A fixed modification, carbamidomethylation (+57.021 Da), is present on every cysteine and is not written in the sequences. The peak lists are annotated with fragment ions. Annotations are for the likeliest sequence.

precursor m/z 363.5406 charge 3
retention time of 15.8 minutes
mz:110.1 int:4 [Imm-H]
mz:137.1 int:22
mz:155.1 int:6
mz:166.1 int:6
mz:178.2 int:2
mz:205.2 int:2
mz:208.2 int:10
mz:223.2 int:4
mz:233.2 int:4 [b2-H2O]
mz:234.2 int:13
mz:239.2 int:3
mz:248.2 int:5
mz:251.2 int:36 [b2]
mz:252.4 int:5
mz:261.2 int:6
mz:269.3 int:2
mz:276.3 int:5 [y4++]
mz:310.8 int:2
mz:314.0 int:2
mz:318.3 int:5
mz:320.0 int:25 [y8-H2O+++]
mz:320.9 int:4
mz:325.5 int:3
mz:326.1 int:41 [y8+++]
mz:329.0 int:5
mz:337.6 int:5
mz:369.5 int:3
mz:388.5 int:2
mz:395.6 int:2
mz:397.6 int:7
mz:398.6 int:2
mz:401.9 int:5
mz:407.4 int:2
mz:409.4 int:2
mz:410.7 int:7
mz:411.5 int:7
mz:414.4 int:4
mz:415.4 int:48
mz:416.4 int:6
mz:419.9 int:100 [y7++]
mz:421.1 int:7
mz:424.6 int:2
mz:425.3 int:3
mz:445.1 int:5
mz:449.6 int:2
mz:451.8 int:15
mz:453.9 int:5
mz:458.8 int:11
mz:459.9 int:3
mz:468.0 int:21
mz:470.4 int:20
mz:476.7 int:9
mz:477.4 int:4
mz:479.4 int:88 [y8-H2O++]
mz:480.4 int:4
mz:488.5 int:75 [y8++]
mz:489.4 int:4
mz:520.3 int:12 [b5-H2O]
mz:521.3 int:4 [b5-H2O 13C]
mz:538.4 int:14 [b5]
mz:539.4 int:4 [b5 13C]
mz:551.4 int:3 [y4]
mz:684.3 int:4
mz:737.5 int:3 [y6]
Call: IHTGEKLYK (highly likely)
Mods: none | Calculated monoisotopic mass: 1087.6026 Da | Mass error: -2.4 ppm | Share of listed intensity explained: 56% | Bond coverage: 4 of 8 | Observed mass: 1087.600 Da | Residues the ladder does not order: G4-E5, K6-K9

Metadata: Derived from Mus musculus. Recorded for this sample: material: embryonic stem cells; silac mix: empty vector IP (light) vs Tet1 FLAG IP (heavy). For digestion, trypsin was used. Precursors were fragmented using CID; instrument: LTQ Orbitrap Velos. Fragment m/z values are accurate only to about 0.5.